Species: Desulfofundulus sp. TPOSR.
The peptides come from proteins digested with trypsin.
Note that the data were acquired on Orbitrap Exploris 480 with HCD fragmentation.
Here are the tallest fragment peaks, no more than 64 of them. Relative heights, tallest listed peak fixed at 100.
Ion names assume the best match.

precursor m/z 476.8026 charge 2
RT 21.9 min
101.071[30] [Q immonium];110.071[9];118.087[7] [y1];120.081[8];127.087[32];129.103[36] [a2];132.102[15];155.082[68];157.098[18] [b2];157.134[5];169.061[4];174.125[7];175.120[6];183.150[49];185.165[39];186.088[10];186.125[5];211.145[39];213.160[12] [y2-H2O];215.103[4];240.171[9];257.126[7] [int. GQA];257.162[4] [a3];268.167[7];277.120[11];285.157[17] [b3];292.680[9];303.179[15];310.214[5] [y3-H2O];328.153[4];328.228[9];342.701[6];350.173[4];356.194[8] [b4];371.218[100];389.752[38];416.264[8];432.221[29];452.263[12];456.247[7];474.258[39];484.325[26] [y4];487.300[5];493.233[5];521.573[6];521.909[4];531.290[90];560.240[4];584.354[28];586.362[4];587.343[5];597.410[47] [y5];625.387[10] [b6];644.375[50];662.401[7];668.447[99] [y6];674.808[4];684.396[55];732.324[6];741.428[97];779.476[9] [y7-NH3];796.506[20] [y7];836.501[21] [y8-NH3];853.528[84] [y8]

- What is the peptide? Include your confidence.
  VGQAIRPLV 99%

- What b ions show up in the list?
  b2, b3, b4 and b6.

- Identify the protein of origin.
  CBS domain-containing protein (GFC01_05450, A0A6N7IP02, Desulfofundulus thermobenzoicus), residues 108 to 116; number of other genes with the same peptide: 1.

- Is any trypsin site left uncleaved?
  None were missed.